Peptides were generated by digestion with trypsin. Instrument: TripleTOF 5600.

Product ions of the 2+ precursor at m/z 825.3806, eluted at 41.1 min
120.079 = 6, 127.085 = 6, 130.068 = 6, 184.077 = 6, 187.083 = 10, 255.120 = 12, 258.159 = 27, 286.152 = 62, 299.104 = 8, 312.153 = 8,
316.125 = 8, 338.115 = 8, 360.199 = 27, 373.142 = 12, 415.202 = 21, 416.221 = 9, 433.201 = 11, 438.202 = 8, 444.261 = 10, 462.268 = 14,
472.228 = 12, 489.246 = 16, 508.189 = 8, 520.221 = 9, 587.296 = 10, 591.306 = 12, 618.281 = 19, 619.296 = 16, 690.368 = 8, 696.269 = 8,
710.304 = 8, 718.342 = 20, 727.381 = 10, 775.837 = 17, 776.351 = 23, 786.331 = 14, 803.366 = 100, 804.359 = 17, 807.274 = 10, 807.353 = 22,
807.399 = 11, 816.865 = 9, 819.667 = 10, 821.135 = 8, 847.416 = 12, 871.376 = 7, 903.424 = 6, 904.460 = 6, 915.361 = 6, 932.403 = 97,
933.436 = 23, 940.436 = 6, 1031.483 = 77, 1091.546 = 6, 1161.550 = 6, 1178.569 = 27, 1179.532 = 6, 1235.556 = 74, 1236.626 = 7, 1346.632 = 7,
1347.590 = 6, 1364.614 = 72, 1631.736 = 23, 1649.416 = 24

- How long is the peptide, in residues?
  14 residues long.

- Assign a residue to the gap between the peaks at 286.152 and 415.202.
  The gap is 129.050, which matches glutamate (E), residue mass 129.043.

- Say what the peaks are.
  120.079 immonium F; 258.159 a2; 286.152 b2; 360.199 y3; 415.202 b3; 472.228 b4; 489.246 y4; 520.221 int. WEGF; 618.281 y5; 619.296 b5; 718.342 b6; 775.837 y13(2+); 786.331 y7-NH3; 803.366 y7; 816.865 prec-NH3(2+); 932.403 y8; 1031.483 y9; 1235.556 y11; 1347.590 y12-NH3; 1364.614 y12

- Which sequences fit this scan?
  VWEGFVEGQEEANR, firm, 99%

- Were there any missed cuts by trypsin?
  No site was missed.

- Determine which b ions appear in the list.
  b2, b3, b4, b5 and b6.

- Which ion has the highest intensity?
  Peak m/z 803.366 -> y7: the last 7 residues (GQEEANR), charge 1+.